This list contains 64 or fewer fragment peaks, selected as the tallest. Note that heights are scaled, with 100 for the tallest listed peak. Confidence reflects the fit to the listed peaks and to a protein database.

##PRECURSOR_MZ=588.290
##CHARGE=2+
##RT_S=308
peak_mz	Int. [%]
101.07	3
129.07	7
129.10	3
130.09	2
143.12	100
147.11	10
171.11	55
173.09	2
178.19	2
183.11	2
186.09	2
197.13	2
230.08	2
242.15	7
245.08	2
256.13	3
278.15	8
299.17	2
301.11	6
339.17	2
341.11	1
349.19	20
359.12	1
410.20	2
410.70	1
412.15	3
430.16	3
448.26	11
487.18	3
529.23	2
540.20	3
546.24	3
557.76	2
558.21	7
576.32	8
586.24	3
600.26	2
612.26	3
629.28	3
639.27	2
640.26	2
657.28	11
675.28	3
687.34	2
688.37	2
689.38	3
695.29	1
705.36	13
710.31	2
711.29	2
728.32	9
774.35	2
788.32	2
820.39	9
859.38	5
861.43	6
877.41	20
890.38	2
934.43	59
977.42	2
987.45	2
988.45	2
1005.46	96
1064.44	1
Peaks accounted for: {"147.11": "y1 +K", "278.15": "y2 +M", "349.19": "y3 +A", "448.26": "y4 +V", "576.32": "y5 +Q", "705.36": "y6 +E", "820.39": "y7 +D", "410.70": "y7++", "877.41": "y8 +G", "934.43": "y9 +G", "1005.46": "y10 +A", "171.11": "b2 +AV", "242.15": "b3 +A", "299.17": "b4 +G", "600.26": "b7 +GDE", "728.32": "b8 +Q", "129.10": "y1-H2O", "130.09": "y1-NH3", "687.34": "y6-H2O", "987.45": "y10-H2O", "988.45": "y10-NH3", "710.31": "b8-H2O", "711.29": "b8-NH3", "143.12": "a2", "129.07": "AG internal", "186.09": "AGG internal", "230.08": "GGD internal", "245.08": "DE internal", "301.11": "AGGD internal", "359.12": "GGDE internal", "430.16": "GDEQ internal", "101.07": "imm(Q)"}
Putative peptide: AVAGGDEQVAMK (99%)
Modified residues: none; Calculated monoisotopic mass: 1174.5652 Da; Bond coverage: 10 of 11; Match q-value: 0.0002; Precursor neutral mass: 1174.565 Da; Residues the ladder does not order: A1-V2

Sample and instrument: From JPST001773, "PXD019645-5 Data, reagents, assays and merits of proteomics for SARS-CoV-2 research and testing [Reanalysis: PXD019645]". The proteins had been digested by trypsin. The data come from Orbitrap Fusion Lumos.